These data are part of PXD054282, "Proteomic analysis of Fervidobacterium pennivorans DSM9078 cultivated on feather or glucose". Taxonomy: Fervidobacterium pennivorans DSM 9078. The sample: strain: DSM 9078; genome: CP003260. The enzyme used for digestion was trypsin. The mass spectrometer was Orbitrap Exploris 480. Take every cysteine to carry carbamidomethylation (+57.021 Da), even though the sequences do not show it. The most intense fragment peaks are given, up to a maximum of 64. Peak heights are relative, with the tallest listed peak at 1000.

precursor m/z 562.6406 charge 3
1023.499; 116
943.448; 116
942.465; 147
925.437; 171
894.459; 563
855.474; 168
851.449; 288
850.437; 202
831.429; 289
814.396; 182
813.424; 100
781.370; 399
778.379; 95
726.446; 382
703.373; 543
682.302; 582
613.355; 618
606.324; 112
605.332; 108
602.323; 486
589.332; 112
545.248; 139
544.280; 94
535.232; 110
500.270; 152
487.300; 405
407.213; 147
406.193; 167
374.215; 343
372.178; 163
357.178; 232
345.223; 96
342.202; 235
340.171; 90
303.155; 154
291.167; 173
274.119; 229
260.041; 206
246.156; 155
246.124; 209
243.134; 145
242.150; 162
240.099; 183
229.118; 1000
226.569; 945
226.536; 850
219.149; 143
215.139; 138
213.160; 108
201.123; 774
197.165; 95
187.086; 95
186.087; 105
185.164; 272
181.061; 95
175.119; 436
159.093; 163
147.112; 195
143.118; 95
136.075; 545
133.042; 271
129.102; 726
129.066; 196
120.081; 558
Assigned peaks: y1 175.119 | y2 246.156 | int. DIQ 357.178 | int. LEE 372.178 | y3 374.215 | y7-H2O^2 407.213 | y4 487.300 | b4 500.270 | y5 602.323 | b5 613.355 | y6 703.373 | b6 726.446 | y7-H2O 813.424 | y7-NH3 814.396 | y7 831.429 | b7 855.474 | y8-H2O 942.465 | y8-NH3 943.448
Proposed sequence: KLEELIEQTDIQAR (99%)
Mods: none
Formula: C72H124N20O26
Monoisotopic mass: 1684.8996 Da
Explained intensity: 29%
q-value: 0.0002
Neutral mass: 1684.900 Da
Order not shown by the fragments: K1-E4
Likely interfering peptide: VELVFEDGSK (2+), giving y1 147.112 | b2 229.118 | y3 291.167 | b3 342.202 | y4 406.193 | y5 535.232 | y6 682.302 | y7 781.370 | y8 894.459 | y9 1023.499